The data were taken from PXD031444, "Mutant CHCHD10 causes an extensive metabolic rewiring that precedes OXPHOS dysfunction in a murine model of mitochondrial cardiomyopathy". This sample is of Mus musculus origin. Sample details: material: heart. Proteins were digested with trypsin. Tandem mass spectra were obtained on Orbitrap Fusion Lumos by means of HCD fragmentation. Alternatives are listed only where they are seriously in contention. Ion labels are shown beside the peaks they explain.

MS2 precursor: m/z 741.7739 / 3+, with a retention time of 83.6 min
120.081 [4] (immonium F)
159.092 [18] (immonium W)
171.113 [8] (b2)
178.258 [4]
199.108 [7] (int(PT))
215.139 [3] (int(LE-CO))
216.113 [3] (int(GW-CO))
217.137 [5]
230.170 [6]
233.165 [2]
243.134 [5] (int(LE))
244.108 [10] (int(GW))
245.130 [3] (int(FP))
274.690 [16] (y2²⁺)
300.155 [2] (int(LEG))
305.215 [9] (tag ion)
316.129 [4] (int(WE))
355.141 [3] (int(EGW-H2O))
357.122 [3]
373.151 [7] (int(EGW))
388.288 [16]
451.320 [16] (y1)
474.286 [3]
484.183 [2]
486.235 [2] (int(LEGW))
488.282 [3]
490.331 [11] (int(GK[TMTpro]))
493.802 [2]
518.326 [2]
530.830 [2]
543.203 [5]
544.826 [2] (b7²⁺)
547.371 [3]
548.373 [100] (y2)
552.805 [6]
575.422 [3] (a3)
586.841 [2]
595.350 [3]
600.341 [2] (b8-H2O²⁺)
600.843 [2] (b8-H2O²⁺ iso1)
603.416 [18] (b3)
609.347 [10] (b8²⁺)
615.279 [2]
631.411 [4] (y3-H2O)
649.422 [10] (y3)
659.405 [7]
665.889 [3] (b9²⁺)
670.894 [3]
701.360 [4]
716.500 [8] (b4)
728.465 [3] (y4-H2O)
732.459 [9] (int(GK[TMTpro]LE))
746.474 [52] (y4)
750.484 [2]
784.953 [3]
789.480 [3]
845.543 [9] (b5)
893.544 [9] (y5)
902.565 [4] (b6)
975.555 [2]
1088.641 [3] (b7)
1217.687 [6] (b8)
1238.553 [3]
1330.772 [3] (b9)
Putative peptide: IGK[TMTpro]LEGWELFPTPK[TMTpro]
Probability correct: 0.99
Molecular formula: C94[13C]14H169N19[15N]4O26
Monoisotopic mass: 2222.2960 Da
Precursor mass error: +1.7 ppm
Share of listed intensity explained: 80%
Bonds covered: 12 of 13
Taxon: Mus musculus
Precursor neutral mass: 2222.300 Da
Order not fixed by the main ion series: I1-G2